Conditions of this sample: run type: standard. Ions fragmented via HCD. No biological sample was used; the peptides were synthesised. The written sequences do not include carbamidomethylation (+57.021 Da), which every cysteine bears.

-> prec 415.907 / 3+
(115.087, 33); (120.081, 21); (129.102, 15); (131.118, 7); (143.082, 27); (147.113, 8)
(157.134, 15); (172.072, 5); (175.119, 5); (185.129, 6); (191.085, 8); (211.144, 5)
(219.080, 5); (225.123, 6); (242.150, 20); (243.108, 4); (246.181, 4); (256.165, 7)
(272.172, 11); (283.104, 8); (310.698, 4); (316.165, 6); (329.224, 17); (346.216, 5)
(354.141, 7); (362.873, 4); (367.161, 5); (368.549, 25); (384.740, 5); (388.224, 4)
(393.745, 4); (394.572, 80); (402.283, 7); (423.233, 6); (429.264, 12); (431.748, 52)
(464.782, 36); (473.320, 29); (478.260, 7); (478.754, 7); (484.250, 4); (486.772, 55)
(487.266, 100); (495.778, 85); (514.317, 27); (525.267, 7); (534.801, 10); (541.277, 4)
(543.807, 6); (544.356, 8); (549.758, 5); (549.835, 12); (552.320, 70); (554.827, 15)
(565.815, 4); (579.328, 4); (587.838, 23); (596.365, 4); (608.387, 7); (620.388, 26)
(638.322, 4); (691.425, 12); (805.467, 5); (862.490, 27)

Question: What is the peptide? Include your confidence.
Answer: AAIQGNAFARVK (secure, 99%)

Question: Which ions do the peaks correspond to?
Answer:
115.087  a2
120.081  immonium F
129.102  y1-H2O
143.082  b2
147.113  y1
157.134  int AI-CO
172.072  int GN
185.129  int AI
242.150  int IQ
243.108  int GNA
246.181  y2
256.165  b3
310.698  y5++
346.216  y6++
368.549  y10+++
402.283  y3
423.233  b5-H2O
431.748  y8++
473.320  y4
487.266  y9-NH3++
495.778  y9++
543.807  y10-NH3++
552.320  y10++
579.328  y11-NH3++
587.838  y11++
620.388  y5
691.425  y6
805.467  y7
862.490  y8